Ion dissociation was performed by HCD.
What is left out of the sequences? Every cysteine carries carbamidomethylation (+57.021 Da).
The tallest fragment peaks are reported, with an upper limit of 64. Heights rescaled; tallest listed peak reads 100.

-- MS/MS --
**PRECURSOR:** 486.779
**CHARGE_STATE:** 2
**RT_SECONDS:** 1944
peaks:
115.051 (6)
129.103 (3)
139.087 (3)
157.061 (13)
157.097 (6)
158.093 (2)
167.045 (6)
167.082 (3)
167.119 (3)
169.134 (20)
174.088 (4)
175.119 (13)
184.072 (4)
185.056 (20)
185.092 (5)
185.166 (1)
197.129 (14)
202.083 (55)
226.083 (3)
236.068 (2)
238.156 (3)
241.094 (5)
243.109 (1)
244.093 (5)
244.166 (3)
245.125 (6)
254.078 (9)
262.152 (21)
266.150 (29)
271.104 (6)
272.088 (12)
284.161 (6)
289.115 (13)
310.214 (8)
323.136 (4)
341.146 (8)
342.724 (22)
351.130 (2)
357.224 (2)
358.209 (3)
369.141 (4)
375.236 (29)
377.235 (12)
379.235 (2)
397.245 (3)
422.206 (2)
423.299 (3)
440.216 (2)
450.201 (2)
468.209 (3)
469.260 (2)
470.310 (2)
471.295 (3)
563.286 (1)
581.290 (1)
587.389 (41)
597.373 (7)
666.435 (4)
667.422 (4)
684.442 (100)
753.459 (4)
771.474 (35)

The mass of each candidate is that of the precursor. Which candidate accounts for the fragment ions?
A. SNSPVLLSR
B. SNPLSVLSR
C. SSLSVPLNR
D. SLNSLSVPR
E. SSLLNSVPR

Option: A; peptide: SNSPVLLSR. Series b and y, matched ions: 9 for A, 5 for B, 1 for C, 1 for D and 1 for E.

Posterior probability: 99%
Annotation:
m/z 157.097: internal-SP-CO
m/z 158.093: y_1-NH3+
m/z 167.082: internal-SP-H2O
m/z 169.134: internal-PV-CO
m/z 174.088: a_2+
m/z 175.119: y_1+
m/z 184.072: b_2-H2O+
m/z 185.056: b_2-NH3+
m/z 185.092: internal-SP
m/z 197.129: internal-PV
m/z 202.083: b_2+
m/z 245.125: y_2-NH3+
m/z 262.152: y_2+
m/z 266.150: internal-SPV-H2O
m/z 271.104: b_3-H2O+
m/z 272.088: b_3-NH3+
m/z 284.161: internal-SPV
m/z 289.115: b_3+
m/z 310.214: internal-PVL
m/z 342.724: y_6++
m/z 357.224: y_3-H2O+
m/z 358.209: y_3-NH3+
m/z 369.141: b_4-NH3+
m/z 375.236: y_3+
m/z 377.235: y_7-H2O++
m/z 397.245: internal-SPVL
m/z 423.299: internal-PVLL
m/z 468.209: b_5-NH3+
m/z 470.310: y_4-H2O+
m/z 471.295: y_4-NH3+
m/z 581.290: b_6-NH3+
m/z 587.389: y_5+
m/z 666.435: y_6-H2O+
m/z 684.442: y_6+
m/z 753.459: y_7-H2O+
m/z 771.474: y_7+